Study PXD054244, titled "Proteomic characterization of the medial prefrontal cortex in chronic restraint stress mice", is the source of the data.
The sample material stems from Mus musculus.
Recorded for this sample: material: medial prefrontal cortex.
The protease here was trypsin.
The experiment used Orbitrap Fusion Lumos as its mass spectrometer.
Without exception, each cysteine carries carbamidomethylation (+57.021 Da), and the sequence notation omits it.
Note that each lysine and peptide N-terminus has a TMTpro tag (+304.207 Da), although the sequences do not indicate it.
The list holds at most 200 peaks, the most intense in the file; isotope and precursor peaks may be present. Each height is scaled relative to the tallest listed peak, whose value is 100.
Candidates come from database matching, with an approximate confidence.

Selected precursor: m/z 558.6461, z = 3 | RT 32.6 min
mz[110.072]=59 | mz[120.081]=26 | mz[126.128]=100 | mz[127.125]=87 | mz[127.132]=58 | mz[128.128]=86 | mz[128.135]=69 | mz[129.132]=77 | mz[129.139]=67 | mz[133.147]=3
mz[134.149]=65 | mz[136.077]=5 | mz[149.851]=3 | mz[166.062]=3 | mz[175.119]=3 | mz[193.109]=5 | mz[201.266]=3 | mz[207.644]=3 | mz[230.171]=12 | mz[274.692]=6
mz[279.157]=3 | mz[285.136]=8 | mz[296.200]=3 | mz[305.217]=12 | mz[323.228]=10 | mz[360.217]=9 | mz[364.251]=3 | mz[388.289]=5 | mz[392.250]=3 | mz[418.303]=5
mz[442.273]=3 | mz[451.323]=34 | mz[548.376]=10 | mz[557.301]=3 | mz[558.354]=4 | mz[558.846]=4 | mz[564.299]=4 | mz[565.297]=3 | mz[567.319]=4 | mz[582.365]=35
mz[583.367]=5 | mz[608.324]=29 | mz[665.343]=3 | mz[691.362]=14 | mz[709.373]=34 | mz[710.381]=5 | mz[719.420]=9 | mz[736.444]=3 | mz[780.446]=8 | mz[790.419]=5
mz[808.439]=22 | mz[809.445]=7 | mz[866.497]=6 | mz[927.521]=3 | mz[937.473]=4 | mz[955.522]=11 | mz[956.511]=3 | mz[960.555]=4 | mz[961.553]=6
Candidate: STDTVFHMK - almost certain
Modified residues: only the fixed ones; Cleavages seen: 7 of 8; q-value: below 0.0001; Species: Mus musculus
Assignments: H immonium (110.072); F immonium (120.081); reporter (126.128); reporter (127.125); reporter (127.132); reporter (128.128); reporter (128.135); reporter (129.132); reporter (129.139); reporter (133.147); reporter (134.149); internal FH (285.136); cleaved tag (305.217); y3++ (360.217); a1 (364.251); b1 (392.250); y1 (451.323); y2 (582.365); y2 iso1 (583.367); b3 (608.324); b4-H2O (691.362); b4 (709.373); b4 iso1 (710.381); y3 (719.420); a5 (780.446); b5-H2O (790.419); b5 (808.439); b5 iso1 (809.445); y4 (866.497); a6 (927.521); b6 (955.522)